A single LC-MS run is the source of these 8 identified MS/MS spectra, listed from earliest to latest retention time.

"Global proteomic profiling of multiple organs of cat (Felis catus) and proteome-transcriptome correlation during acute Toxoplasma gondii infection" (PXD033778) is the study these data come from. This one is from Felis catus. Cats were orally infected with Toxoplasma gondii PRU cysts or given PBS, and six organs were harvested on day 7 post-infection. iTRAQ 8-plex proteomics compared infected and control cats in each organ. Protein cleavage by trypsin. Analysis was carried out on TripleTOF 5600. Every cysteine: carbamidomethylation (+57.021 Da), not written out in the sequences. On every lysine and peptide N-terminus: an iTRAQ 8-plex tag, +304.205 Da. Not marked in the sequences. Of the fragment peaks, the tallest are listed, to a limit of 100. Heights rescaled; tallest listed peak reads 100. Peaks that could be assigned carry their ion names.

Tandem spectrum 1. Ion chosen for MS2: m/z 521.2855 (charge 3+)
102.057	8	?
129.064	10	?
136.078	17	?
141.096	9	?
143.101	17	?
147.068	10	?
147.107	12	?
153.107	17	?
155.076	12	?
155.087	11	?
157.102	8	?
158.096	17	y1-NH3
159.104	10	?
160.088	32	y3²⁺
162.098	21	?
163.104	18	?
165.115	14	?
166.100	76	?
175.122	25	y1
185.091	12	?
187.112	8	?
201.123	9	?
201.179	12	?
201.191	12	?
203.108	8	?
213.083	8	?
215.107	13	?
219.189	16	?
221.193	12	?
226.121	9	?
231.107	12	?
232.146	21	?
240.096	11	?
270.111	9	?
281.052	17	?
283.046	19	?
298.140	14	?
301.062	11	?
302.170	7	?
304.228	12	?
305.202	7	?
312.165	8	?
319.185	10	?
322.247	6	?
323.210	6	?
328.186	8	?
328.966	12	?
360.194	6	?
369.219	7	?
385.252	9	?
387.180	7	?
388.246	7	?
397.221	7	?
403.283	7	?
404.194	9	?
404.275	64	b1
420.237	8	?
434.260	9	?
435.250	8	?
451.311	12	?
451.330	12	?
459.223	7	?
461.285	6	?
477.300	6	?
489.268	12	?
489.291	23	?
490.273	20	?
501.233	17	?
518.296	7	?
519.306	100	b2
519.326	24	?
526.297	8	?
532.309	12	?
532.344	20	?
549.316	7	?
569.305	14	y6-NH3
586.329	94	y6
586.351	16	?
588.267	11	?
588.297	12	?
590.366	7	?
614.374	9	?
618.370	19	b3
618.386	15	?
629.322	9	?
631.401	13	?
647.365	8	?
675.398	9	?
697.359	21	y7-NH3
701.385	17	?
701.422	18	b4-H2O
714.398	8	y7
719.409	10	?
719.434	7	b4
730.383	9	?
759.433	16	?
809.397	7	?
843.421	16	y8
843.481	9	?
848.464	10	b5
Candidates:
1. VDVTEQPGLSGR - 99%
Modified residues: only the fixed ones; Calculated mass: 1560.8414 Da; Precursor error: -4.3 ppm; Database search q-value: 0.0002

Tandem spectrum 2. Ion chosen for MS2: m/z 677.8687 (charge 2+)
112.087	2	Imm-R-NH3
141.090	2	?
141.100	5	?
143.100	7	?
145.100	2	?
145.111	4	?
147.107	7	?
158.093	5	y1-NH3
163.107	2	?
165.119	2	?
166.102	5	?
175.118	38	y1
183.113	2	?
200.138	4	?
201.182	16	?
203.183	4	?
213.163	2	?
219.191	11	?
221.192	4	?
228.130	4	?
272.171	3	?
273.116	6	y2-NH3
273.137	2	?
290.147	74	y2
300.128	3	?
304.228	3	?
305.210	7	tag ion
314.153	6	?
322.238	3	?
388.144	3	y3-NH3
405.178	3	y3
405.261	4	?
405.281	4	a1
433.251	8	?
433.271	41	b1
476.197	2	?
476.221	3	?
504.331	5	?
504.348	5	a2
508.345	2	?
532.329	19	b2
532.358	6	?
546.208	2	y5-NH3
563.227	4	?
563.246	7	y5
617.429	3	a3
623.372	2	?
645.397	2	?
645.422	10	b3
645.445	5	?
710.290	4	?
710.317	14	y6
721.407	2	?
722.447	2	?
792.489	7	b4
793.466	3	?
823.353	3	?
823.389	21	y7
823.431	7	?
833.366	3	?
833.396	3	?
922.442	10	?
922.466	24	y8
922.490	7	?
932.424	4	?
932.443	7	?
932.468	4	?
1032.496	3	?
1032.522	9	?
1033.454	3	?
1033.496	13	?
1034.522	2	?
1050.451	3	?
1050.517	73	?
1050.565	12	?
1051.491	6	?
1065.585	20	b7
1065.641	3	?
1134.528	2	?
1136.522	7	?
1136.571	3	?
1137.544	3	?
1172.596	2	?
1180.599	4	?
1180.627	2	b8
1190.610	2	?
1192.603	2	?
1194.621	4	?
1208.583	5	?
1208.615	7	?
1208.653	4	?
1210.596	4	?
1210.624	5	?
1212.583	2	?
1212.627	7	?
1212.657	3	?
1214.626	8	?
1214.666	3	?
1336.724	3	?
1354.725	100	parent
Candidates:
1. QVLFSADDR - 99%
Modified residues: only the fixed ones; Calculated mass: 1353.7195 Da; Precursor error: +2.4 ppm; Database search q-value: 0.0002

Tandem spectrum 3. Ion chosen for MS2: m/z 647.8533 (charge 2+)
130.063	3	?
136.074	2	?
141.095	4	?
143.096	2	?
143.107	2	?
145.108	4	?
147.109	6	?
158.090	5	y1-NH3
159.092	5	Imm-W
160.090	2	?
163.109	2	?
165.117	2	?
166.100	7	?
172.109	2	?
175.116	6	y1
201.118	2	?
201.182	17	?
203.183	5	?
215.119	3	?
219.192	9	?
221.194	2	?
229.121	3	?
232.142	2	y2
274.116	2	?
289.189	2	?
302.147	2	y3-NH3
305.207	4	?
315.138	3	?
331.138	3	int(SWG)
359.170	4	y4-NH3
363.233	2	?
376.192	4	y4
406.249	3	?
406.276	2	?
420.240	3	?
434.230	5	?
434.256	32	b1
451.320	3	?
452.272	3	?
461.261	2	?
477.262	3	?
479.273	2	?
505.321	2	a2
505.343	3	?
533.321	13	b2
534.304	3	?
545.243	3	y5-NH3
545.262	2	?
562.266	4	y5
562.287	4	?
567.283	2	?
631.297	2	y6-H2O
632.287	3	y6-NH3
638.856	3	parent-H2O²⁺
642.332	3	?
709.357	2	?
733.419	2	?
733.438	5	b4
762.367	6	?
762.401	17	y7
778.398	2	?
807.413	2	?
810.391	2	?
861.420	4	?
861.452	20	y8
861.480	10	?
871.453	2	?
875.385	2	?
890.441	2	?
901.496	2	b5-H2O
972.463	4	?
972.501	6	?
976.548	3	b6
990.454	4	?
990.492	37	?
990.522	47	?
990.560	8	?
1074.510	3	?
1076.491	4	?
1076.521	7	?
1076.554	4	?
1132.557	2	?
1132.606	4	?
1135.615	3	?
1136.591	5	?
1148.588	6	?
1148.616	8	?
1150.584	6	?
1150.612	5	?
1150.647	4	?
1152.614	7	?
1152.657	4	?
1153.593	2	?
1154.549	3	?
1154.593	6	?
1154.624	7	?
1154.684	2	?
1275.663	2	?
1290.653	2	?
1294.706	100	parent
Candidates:
1. EVISWGSGR - 99%
Modified residues: only the fixed ones; Calculated mass: 1293.6984 Da; Precursor error: -4.9 ppm; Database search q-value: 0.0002

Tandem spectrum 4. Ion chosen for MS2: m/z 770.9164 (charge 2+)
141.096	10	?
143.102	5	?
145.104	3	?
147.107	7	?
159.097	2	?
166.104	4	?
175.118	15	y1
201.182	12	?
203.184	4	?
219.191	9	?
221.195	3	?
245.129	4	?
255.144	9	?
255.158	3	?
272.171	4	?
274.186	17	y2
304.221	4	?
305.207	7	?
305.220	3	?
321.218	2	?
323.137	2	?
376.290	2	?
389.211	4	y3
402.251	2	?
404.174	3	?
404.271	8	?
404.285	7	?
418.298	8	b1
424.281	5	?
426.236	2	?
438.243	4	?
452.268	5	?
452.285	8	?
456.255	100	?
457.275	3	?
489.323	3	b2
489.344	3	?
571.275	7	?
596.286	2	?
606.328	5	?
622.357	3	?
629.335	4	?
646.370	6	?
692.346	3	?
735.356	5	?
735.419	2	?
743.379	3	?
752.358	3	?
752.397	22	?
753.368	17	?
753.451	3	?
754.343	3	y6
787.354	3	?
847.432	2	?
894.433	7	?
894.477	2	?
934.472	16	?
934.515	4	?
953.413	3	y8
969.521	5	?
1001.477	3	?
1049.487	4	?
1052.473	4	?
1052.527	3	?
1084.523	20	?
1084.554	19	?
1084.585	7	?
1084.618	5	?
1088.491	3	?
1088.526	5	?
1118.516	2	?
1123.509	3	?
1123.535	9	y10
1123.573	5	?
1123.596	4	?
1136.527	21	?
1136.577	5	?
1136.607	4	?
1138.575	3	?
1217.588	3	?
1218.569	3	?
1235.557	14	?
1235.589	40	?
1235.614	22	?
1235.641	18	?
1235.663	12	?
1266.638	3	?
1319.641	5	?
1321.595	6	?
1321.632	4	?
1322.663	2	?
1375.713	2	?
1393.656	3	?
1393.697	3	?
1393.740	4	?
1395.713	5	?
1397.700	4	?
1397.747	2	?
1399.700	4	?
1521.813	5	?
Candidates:
1. IAVAQYSDDVR - 90%
Modified residues: only the fixed ones; Calculated mass: 1539.8200 Da; Precursor error: -1.1 ppm; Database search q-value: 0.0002

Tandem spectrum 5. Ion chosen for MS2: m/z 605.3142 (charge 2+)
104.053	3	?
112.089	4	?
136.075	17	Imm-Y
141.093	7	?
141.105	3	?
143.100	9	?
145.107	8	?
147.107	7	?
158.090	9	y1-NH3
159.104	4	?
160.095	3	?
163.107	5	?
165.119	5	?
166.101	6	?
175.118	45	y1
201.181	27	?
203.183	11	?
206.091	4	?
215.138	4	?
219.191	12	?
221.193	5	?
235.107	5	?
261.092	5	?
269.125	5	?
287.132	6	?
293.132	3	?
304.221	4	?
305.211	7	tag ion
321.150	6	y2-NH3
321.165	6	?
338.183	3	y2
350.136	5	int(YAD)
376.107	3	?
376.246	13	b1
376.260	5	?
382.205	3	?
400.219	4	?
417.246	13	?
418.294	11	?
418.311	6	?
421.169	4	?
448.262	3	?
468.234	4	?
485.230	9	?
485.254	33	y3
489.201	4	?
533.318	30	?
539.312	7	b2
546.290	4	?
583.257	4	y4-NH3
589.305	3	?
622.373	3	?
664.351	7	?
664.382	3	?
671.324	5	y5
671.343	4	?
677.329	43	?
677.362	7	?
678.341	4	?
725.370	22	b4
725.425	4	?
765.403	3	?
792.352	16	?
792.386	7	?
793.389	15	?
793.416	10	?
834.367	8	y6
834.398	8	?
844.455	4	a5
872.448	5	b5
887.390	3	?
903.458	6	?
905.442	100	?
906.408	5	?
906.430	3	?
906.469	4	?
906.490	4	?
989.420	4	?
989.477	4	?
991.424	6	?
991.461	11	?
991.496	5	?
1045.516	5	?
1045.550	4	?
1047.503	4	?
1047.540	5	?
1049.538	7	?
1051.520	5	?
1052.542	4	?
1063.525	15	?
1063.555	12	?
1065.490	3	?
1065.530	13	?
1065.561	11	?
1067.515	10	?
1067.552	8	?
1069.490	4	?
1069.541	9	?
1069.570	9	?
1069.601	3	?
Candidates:
1. AYADFYR - 98%
Modified residues: only the fixed ones; Calculated mass: 1208.6133 Da; Precursor error: +0.5 ppm; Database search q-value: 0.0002

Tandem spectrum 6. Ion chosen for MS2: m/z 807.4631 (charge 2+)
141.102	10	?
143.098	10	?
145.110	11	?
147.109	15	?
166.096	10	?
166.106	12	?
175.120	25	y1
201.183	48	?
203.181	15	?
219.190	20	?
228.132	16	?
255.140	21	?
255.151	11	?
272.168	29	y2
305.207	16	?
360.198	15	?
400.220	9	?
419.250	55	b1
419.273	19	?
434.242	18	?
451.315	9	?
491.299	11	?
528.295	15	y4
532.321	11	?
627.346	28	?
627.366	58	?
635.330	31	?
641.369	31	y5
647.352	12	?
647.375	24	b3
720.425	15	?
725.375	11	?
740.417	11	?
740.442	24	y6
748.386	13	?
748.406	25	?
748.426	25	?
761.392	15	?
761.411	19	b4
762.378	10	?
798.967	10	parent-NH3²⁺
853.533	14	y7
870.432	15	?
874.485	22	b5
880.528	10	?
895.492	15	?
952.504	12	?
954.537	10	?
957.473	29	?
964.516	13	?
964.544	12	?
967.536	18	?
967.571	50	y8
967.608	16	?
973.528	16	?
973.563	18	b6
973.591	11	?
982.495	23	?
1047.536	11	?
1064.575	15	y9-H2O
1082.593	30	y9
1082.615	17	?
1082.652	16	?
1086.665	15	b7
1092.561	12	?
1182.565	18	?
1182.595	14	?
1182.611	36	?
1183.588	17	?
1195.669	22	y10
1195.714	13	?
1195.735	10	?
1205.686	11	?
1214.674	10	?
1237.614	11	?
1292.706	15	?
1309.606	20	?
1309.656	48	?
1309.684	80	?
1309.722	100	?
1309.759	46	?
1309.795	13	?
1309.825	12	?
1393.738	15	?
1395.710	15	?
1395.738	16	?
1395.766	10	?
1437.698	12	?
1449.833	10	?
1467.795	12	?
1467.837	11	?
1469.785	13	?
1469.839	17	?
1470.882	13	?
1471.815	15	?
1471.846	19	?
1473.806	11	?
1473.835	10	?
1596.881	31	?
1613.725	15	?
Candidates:
1. NLDNIVLQQPR - 99%
Modified residues: only the fixed ones; Calculated mass: 1612.9204 Da; Precursor error: -5.4 ppm; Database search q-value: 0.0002
Likely co-fragmented peptide: ESGGLFSPGTPQSQDGPLGQR, charge 3, m/z 807.08; its peaks: y3 360.198, b4 635.330, y9 957.473, y11 1182.595

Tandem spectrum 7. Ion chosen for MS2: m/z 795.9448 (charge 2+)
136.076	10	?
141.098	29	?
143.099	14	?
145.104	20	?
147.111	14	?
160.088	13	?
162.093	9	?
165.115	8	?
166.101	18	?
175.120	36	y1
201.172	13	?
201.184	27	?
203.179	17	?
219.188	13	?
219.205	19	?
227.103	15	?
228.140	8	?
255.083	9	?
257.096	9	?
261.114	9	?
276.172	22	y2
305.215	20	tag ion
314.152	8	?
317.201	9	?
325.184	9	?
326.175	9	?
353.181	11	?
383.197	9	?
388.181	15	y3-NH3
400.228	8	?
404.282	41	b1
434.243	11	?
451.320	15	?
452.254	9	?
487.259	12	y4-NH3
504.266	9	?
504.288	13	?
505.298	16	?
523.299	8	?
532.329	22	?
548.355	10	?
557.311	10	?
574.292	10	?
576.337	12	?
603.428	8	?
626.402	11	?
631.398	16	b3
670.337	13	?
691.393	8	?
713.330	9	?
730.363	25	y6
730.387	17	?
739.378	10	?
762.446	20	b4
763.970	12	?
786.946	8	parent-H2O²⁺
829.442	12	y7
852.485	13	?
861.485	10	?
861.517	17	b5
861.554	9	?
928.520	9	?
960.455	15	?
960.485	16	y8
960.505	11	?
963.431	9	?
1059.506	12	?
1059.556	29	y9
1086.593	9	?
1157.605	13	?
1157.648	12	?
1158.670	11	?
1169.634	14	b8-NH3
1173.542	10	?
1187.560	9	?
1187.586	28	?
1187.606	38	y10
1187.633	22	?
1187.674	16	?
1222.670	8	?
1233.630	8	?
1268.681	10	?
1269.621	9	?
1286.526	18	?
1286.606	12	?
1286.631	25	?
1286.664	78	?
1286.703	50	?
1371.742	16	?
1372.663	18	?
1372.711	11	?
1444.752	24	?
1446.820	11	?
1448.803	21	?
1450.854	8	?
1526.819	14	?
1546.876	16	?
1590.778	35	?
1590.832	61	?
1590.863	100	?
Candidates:
1. VQVMVPEVETR - 99%
Modified residues: only the fixed ones; Calculated mass: 1589.8754 Da; Precursor error: -0.2 ppm; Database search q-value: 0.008

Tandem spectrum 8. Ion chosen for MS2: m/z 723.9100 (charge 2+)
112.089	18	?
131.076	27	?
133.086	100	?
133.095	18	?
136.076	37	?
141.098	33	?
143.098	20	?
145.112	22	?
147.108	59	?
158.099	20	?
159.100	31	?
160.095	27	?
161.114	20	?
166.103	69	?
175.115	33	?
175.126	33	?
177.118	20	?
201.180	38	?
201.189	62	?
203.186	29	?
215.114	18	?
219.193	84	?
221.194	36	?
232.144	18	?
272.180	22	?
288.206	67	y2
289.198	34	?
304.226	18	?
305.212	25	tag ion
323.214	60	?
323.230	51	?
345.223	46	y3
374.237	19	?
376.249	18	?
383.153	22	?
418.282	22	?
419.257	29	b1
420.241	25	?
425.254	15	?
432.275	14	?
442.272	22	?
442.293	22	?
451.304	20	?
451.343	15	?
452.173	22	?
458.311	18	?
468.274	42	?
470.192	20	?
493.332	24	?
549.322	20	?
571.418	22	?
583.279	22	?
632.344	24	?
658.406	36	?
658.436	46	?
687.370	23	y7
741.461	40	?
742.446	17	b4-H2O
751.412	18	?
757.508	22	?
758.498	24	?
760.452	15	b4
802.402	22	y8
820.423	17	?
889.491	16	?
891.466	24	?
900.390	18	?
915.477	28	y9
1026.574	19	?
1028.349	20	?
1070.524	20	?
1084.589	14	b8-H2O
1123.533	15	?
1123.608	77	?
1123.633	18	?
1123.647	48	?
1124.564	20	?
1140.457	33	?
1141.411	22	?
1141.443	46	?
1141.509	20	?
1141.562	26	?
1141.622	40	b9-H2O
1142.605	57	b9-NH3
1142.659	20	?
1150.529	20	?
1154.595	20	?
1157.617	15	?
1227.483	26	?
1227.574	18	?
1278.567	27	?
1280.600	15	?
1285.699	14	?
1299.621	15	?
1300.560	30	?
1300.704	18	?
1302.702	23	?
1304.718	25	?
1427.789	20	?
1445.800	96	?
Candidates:
1. NLIDAGVDGLR - 90%
Modified residues: only the fixed ones; Calculated mass: 1445.8145 Da; Precursor error: -6.3 ppm; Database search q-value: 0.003